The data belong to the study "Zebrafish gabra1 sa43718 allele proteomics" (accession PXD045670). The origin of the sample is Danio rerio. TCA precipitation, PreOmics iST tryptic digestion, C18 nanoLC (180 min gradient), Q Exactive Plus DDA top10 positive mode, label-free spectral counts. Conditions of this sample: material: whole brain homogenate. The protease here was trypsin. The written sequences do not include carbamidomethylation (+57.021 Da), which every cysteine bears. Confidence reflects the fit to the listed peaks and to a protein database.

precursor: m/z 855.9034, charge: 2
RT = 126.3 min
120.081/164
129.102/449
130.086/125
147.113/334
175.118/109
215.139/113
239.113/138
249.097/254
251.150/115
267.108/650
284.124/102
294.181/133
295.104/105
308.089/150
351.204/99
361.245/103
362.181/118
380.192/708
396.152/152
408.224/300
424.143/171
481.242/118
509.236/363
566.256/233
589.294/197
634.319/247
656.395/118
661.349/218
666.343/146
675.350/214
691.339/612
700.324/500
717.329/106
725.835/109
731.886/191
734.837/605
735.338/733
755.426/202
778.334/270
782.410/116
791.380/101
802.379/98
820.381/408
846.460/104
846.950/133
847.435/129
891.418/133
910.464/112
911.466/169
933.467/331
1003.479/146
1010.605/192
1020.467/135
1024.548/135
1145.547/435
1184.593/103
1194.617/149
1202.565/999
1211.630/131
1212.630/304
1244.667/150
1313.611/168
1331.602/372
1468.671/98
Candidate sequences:
- IEHEGPDIEGPEGGFK (99%)
Molecular formula: C75H111N19O27
Theoretical neutral mass: 1709.7897 Da
Share of listed intensity explained: 67%
Backbone bonds with an ion: 12 of 15
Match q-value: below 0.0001
Source protein: AHNAK nucleoprotein (ahnak, F1QZ50)
Location: 5172-5187
Taxon: Danio rerio
Order not fixed by the main ion series: I1-E2, P6-D7, P11-E12
Identified fragments: y12 (1202.565); y14^2+i (735.338); b3 (380.192); internal EH (267.108); y7 (691.339); y14^2 (734.837); y1-H2O (129.102); y11 (1145.547); y8 (820.381); y13 (1331.602); b4 (509.236); y1 (147.113); y9 (933.467); y4 (408.224); b7 (778.334); internal EH-H2O (249.097); y6 (634.319); b5 (566.256); immonium F (120.081); internal EHE (396.152); internal EH-CO (239.113); b9 (1020.467); y2 (294.181); b8 (891.418); y1-NH3 (130.086); b3-H2O (362.181); a4 (481.242); a2 (215.139); y14-H2O^2 (725.835); internal EGP (284.124); y3 (351.204); y8-H2O (802.379); y14 (1468.671)
Further peaks fit a co-eluting peptide: AELRDDPIISTHLTK [z=2] - y3 (361.245); b6 (700.324); b8 (910.464); b11 (1211.630)